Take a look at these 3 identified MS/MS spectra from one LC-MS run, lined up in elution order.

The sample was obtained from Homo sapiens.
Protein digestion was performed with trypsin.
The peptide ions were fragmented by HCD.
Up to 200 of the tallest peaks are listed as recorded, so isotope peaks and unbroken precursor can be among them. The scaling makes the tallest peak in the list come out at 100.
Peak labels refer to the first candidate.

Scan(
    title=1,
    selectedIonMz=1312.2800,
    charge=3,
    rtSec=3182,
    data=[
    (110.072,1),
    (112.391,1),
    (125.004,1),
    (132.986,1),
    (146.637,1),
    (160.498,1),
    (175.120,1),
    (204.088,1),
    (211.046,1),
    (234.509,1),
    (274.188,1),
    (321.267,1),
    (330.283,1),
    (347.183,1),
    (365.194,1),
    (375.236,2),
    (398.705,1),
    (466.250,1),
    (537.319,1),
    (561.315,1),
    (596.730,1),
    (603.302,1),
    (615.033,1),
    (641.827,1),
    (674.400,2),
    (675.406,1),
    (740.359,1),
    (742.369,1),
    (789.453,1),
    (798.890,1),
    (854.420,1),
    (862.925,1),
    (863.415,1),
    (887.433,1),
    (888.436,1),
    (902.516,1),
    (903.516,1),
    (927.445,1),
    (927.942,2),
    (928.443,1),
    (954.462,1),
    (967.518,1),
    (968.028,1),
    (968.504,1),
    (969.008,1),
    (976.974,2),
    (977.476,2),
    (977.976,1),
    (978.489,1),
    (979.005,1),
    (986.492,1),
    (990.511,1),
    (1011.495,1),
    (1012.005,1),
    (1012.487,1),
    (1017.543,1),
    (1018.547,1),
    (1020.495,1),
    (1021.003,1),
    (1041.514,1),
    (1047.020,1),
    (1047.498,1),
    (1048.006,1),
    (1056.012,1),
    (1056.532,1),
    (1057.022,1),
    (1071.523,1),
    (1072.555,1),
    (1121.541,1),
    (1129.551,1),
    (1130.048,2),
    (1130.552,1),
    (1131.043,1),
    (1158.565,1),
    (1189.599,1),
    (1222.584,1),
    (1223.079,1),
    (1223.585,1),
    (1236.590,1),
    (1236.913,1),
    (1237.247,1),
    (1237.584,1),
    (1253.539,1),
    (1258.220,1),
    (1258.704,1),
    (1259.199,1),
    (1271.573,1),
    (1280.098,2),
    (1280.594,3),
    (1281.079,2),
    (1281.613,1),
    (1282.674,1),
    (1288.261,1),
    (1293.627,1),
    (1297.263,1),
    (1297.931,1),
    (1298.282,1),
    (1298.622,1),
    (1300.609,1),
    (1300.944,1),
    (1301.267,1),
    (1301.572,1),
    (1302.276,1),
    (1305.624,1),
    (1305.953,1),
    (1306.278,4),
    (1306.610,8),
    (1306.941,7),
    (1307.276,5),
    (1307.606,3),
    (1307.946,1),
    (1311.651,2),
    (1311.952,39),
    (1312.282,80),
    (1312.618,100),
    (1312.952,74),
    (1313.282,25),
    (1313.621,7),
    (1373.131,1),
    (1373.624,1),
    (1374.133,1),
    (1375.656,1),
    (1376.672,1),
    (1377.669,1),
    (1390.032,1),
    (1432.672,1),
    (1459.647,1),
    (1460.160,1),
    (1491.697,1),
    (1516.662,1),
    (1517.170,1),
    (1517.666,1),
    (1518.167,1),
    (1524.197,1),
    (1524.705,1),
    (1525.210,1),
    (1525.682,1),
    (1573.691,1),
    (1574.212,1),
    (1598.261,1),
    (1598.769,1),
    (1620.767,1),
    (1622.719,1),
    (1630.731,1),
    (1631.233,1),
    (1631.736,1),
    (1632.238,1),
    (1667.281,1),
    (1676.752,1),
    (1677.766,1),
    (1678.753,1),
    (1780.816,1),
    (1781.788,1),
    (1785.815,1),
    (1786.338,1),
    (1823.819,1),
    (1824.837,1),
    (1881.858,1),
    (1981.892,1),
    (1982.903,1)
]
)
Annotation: {"175.120": "y1 +R", "274.188": "y2 +V", "375.236": "y3 +T", "561.315": "y4 +W", "674.400": "y5 +L", "902.516": "y7 +LD", "1017.543": "y8 +D", "1189.599": "y10 +GD", "1375.656": "y12 +GE", "1676.752": "y15 +GED", "1823.819": "y16 +F", "1981.892": "y18 +SA", "1524.197": "y28++", "365.194": "b3 +NLH", "466.250": "b4 +T", "603.302": "b5 +H", "740.359": "b6 +H", "887.433": "b7 +F", "1071.523": "b9 +PS", "798.890": "b14++", "862.925": "b15++ +Q", "927.445": "b16++ +E", "976.974": "b17++ +V", "1020.495": "b18++ +S", "1056.012": "b19++ +A", "1129.551": "b20++ +F", "1222.584": "b22++ +GE", "1280.098": "b23++ +D", "1373.131": "b25++ +GE", "1516.662": "b28++ +GDD", "1630.731": "b30++ +LD", "1300.609": "y11-H2O", "347.183": "b3-H2O", "854.420": "b15-NH3++", "1011.495": "b18-H2O++", "1047.020": "b19-H2O++", "1047.498": "b19-NH3++", "1271.573": "b23-NH3++", "1305.953": "prec-H2O+++", "1306.278": "prec-NH3+++", "1311.952": "prec+++", "110.072": "imm H", "675.406": "y5 iso1", "888.436": "b7 iso1", "903.516": "y7 iso1", "927.942": "b16++ iso1", "928.443": "b16++ iso2", "977.476": "b17++ iso1", "977.976": "b17++ iso2", "1012.005": "b18-H2O++ iso1", "1018.547": "y8 iso1", "1021.003": "b18++ iso1", "1048.006": "b19-NH3++ iso1", "1130.048": "b20++ iso1", "1130.552": "b20++ iso2", "1223.079": "b22++ iso1", "1223.585": "b22++ iso2", "1280.594": "b23++ iso1", "1306.610": "prec-NH3+++ iso1", "1306.941": "prec-NH3+++ iso2", "1307.276": "prec-NH3+++ iso3", "1312.282": "prec+++ iso1", "1312.618": "prec+++ iso2", "1312.952": "prec+++ iso3", "1373.624": "b25++ iso1", "1374.133": "b25++ iso2", "1517.170": "b28++ iso1", "1517.666": "b28++ iso2", "1518.167": "b28++ iso3", "1524.705": "y28++ iso1", "1525.210": "y28++ iso2", "1631.233": "b30++ iso1", "1631.736": "b30++ iso2", "1632.238": "b30++ iso3", "1677.766": "y15 iso1", "1824.837": "y16 iso1", "1982.903": "y18 iso1"}
Peptide call: NLHTHHFPSPLSNNQEVSAFGEDGEGDDLDLWTVR as its M+1 isotope, 90%
Protein: Stromal cell-derived factor 2-like protein 1 (SDF2L1, Q9HCN8); Location: 114-148; Residues the ladder does not order: N1-H3, P8-S9, P10-N14, G21-E22, G24-E25, G26-D27, L29-D30

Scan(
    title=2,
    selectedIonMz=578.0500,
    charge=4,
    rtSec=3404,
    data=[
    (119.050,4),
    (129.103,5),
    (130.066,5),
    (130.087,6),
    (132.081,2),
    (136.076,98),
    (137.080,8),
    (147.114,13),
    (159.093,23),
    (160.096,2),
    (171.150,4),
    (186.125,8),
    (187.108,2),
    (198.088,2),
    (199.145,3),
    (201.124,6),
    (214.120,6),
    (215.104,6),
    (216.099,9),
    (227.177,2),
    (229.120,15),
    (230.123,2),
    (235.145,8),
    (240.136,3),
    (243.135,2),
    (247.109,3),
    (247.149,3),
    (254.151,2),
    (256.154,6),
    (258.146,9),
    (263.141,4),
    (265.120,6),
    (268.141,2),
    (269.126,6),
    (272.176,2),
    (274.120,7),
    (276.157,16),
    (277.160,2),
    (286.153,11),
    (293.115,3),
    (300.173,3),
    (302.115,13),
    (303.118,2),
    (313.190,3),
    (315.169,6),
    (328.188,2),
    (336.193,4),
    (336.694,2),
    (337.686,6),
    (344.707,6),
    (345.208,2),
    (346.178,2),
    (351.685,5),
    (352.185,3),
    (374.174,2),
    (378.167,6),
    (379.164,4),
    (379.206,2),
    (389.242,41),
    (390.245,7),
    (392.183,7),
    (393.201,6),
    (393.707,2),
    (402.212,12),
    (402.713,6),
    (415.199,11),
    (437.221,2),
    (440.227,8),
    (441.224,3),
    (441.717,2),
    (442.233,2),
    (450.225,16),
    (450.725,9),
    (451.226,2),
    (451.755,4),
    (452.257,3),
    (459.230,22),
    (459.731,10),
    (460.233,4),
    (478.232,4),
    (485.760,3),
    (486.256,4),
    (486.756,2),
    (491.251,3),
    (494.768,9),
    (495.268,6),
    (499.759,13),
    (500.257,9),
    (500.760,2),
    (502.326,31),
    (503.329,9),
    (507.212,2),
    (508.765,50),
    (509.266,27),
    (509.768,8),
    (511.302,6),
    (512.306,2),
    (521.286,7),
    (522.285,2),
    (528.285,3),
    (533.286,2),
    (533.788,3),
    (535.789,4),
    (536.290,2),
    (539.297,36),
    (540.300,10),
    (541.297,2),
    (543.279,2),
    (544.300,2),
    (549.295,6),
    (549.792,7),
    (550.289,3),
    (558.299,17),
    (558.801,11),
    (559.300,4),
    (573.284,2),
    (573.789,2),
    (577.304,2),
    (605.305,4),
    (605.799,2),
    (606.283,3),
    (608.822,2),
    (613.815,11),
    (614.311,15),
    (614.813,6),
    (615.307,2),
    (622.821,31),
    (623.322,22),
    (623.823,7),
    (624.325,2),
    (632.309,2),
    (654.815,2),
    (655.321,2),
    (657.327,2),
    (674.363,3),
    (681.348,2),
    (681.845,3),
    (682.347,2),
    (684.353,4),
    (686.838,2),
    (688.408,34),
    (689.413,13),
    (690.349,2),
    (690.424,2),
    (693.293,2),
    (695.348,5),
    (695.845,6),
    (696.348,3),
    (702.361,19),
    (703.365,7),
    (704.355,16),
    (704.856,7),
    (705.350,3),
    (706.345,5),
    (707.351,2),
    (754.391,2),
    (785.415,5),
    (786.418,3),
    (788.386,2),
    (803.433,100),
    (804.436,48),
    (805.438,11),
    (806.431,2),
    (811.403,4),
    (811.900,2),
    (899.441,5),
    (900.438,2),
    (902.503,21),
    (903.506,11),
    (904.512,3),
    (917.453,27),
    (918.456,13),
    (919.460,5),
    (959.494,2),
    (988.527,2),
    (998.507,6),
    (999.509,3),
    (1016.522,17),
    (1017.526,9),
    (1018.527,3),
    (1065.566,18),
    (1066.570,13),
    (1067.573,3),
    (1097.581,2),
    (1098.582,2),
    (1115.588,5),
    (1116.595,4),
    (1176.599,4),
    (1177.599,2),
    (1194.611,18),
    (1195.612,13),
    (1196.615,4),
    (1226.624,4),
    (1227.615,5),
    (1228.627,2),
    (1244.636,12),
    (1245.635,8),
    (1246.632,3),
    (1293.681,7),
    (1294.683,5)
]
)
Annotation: {"147.114": "y1 +K", "276.157": "y2 +E", "389.242": "y3 +L", "502.326": "y4 +I", "688.408": "y5 +W", "344.707": "y5++", "803.433": "y6 +D", "902.503": "y7 +V", "451.755": "y7++", "1065.566": "y8 +Y", "533.286": "y8++", "1194.611": "y9 +E", "1293.681": "y10 +V", "286.153": "b2 +ER", "440.227": "b4 +PG", "539.297": "b5 +V", "702.361": "b6 +Y", "351.685": "b6++", "402.212": "b7++ +T", "917.453": "b8 +N", "459.230": "b8++", "1016.522": "b9 +V", "508.765": "b9++", "1115.588": "b10 +V", "558.299": "b10++", "1244.636": "b11 +E", "622.821": "b11++", "704.355": "b12++ +Y", "811.403": "b14++ +VD", "129.103": "y1-H2O", "130.087": "y1-NH3", "258.146": "y2-H2O", "336.193": "y5-NH3++", "1176.599": "y9-H2O", "268.141": "b2-H2O", "269.126": "b2-NH3", "521.286": "b5-H2O", "684.353": "b6-H2O", "393.201": "b7-H2O++", "899.441": "b8-H2O", "450.225": "b8-H2O++", "998.507": "b9-H2O", "499.759": "b9-H2O++", "1097.581": "b10-H2O", "549.295": "b10-H2O++", "1226.624": "b11-H2O", "1227.615": "b11-NH3", "613.815": "b11-H2O++", "614.311": "b11-NH3++", "695.348": "b12-H2O++", "695.845": "b12-NH3++", "511.302": "a5", "674.363": "a6", "988.527": "a9", "171.150": "int VV-CO", "186.125": "int NV-CO", "187.108": "int VD-CO", "198.088": "int TN-H2O", "199.145": "int VV", "201.124": "int VE-CO", "214.120": "int NV", "215.104": "int VD", "216.099": "int TN", "227.177": "int IL", "229.120": "int VE", "235.145": "int VY-CO", "243.135": "int LE", "247.109": "int YT-H2O", "254.151": "int PGV", "263.141": "int VY", "265.120": "int YT", "272.176": "int WI-CO", "274.120": "int DW-CO", "293.115": "int EY", "300.173": "int WI", "302.115": "int DW", "313.190": "int NVV", "315.169": "int TNV", "328.188": "int VVE", "374.174": "int VEY-H2O", "378.167": "int YVD", "379.164": "int YTN", "392.183": "int VEY", "415.199": "int DWI", "442.233": "int NVVE", "478.232": "int VYTN", "491.251": "int VVEY", "507.212": "int EYVD", "528.285": "int DWIL", "632.309": "int PGVYTN", "136.076": "imm Y", "159.093": "imm W", "137.080": "imm Y iso1", "160.096": "imm W iso1", "230.123": "int VE iso1", "277.160": "y2 iso1", "303.118": "int DW iso1", "336.694": "y5-NH3++ iso1", "345.208": "y5++ iso1", "352.185": "b6++ iso1", "390.245": "y3 iso1", "393.707": "b7-H2O++ iso1", "402.713": "b7++ iso1", "450.725": "b8-H2O++ iso1", "451.226": "b8-H2O++ iso2", "452.257": "y7++ iso1", "459.731": "b8++ iso1", "460.233": "b8++ iso2", "500.257": "b9-H2O++ iso1", "500.760": "b9-H2O++ iso2", "503.329": "y4 iso1", "509.266": "b9++ iso1", "509.768": "b9++ iso2", "512.306": "a5 iso1", "522.285": "b5-H2O iso1", "533.788": "y8++ iso1", "540.300": "b5 iso1", "549.792": "b10-H2O++ iso1", "550.289": "b10-H2O++ iso2", "558.801": "b10++ iso1", "559.300": "b10++ iso2", "614.813": "b11-NH3++ iso1", "623.322": "b11++ iso1", "623.823": "b11++ iso2", "624.325": "b11++ iso3", "689.413": "y5 iso1", "696.348": "b12-NH3++ iso1", "703.365": "b6 iso1", "704.856": "b12++ iso1", "804.436": "y6 iso1", "805.438": "y6 iso2", "811.900": "b14++ iso1", "900.438": "b8-H2O iso1", "903.506": "y7 iso1", "904.512": "y7 iso2", "918.456": "b8 iso1", "919.460": "b8 iso2", "999.509": "b9-H2O iso1", "1017.526": "b9 iso1", "1018.527": "b9 iso2", "1066.570": "y8 iso1", "1067.573": "y8 iso2", "1098.582": "b10-H2O iso1", "1116.595": "b10 iso1", "1177.599": "y9-H2O iso1", "1195.612": "y9 iso1", "1196.615": "y9 iso2", "1228.627": "b11-NH3 iso1", "1245.635": "b11 iso1", "1246.632": "b11 iso2", "1294.683": "y10 iso1"}
Peptide call: ERPGVYTNVVEYVDWILEK, 90%
Protein: Coagulation factor XI (F11, P03951); Location: 603-621; Residues the ladder does not order: E1-R2, P3-G4

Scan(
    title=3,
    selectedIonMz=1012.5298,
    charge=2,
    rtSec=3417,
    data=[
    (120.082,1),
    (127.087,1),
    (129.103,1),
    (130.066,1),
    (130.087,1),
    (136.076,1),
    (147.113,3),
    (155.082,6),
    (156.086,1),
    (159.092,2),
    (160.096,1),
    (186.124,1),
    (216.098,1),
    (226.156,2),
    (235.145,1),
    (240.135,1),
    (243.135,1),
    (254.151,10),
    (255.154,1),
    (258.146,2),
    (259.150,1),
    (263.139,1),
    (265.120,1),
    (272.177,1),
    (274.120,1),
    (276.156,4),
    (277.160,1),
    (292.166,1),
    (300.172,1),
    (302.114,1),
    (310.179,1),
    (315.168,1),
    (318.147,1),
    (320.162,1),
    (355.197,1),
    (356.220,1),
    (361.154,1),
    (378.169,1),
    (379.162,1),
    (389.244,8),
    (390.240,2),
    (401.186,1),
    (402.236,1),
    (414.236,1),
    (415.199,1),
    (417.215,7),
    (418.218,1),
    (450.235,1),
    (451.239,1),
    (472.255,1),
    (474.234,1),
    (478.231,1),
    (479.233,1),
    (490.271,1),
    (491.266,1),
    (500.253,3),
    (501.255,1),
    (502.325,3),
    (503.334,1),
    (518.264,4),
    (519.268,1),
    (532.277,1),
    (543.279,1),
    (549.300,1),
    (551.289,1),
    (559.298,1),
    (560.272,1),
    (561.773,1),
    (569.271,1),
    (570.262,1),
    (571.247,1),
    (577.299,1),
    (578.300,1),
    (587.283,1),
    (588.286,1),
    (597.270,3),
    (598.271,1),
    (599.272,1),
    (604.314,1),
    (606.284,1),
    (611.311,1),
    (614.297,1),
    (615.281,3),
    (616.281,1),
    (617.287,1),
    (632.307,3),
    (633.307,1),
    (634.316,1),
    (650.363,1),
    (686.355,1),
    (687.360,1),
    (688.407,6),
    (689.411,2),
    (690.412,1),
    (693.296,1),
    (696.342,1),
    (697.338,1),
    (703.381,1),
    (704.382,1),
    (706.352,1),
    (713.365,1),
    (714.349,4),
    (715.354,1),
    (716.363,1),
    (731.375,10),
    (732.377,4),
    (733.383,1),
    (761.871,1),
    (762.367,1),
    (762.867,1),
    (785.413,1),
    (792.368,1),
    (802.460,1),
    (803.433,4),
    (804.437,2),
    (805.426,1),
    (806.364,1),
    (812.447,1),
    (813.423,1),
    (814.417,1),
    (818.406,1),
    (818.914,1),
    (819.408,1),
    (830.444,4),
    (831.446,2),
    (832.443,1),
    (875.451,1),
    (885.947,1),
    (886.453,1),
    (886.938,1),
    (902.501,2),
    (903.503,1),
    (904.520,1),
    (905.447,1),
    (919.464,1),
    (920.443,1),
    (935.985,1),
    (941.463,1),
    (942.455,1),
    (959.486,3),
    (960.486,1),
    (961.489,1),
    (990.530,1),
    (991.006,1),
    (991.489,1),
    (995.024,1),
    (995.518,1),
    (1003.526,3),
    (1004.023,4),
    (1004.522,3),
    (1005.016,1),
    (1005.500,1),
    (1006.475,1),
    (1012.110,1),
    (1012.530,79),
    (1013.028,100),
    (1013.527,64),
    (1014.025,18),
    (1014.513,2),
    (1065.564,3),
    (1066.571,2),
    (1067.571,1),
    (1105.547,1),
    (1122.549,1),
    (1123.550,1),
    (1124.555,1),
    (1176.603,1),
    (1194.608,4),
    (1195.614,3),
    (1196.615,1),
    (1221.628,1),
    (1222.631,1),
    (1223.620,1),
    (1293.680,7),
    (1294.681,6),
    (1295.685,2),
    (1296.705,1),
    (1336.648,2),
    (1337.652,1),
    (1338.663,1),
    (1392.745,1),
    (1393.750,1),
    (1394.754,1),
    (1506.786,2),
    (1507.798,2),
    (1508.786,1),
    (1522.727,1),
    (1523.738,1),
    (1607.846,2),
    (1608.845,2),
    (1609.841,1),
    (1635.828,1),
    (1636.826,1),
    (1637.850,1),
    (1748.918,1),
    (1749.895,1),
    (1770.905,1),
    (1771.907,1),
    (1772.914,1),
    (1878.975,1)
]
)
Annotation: {"147.113": "y1 +K", "276.156": "y2 +E", "389.244": "y3 +L", "502.325": "y4 +I", "688.407": "y5 +W", "803.433": "y6 +D", "902.501": "y7 +V", "1065.564": "y8 +Y", "1194.608": "y9 +E", "1293.680": "y10 +V", "1392.745": "y11 +V", "1506.786": "y12 +N", "1607.846": "y13 +T", "1770.905": "y14 +Y", "885.947": "y14++", "155.082": "b2 +PG", "254.151": "b3 +V", "417.215": "b4 +Y", "518.264": "b5 +T", "632.307": "b6 +N", "731.375": "b7 +V", "830.444": "b8 +V", "959.486": "b9 +E", "1122.549": "b10 +Y", "1221.628": "b11 +V", "1336.648": "b12 +D", "1522.727": "b13 +W", "129.103": "y1-H2O", "130.087": "y1-NH3", "258.146": "y2-H2O", "1176.603": "y9-H2O", "500.253": "b5-H2O", "614.297": "b6-H2O", "615.281": "b6-NH3", "713.365": "b7-H2O", "714.349": "b7-NH3", "813.423": "b8-NH3", "942.455": "b9-NH3", "127.087": "a2", "226.156": "a3", "490.271": "a5", "604.314": "a6", "703.381": "a7", "1003.526": "prec-H2O++", "1012.530": "prec++", "216.098": "int TN", "235.145": "int VY-CO", "243.135": "int LE", "263.139": "int VY", "265.120": "int YT", "272.177": "int WI-CO", "274.120": "int DW-CO", "300.172": "int WI", "302.114": "int DW", "315.168": "int TNV", "320.162": "int GVY", "356.220": "int ILE", "361.154": "int YTN-H2O", "378.169": "int YVD", "379.162": "int YTN", "401.186": "int VDW", "414.236": "int TNVV", "415.199": "int DWI", "478.231": "int VYTN", "136.076": "imm Y", "159.092": "imm W", "156.086": "b2 iso1", "160.096": "imm W iso1", "255.154": "b3 iso1", "259.150": "y2-H2O iso1", "277.160": "y2 iso1", "418.218": "b4 iso1", "479.233": "int VYTN iso1", "501.255": "b5-H2O iso1", "519.268": "b5 iso1", "616.281": "b6-NH3 iso1", "617.287": "b6-NH3 iso2", "633.307": "b6 iso1", "634.316": "b6 iso2", "689.411": "y5 iso1", "690.412": "y5 iso2", "704.382": "a7 iso1", "715.354": "b7-NH3 iso1", "716.363": "b7-NH3 iso2", "732.377": "b7 iso1", "733.383": "b7 iso2", "804.437": "y6 iso1", "831.446": "b8 iso1", "832.443": "b8 iso2", "886.453": "y14++ iso1", "903.503": "y7 iso1", "960.486": "b9 iso1", "961.489": "b9 iso2", "1004.023": "prec-H2O++ iso1", "1004.522": "prec-H2O++ iso2", "1005.016": "prec-H2O++ iso3", "1013.028": "prec++ iso1", "1013.527": "prec++ iso2", "1014.025": "prec++ iso3", "1066.571": "y8 iso1", "1067.571": "y8 iso2", "1123.550": "b10 iso1", "1124.555": "b10 iso2", "1195.614": "y9 iso1", "1196.615": "y9 iso2", "1222.631": "b11 iso1", "1294.681": "y10 iso1", "1295.685": "y10 iso2", "1337.652": "b12 iso1", "1338.663": "b12 iso2", "1393.750": "y11 iso1", "1394.754": "y11 iso2", "1507.798": "y12 iso1", "1523.738": "b13 iso1", "1608.845": "y13 iso1", "1609.841": "y13 iso2", "1771.907": "y14 iso1", "1772.914": "y14 iso2"}
Peptide call: PGVYTNVVEYVDWILEK, 99%
Protein: Coagulation factor XI (F11, P03951); Location: 605-621; Residues the ladder does not order: P1-G2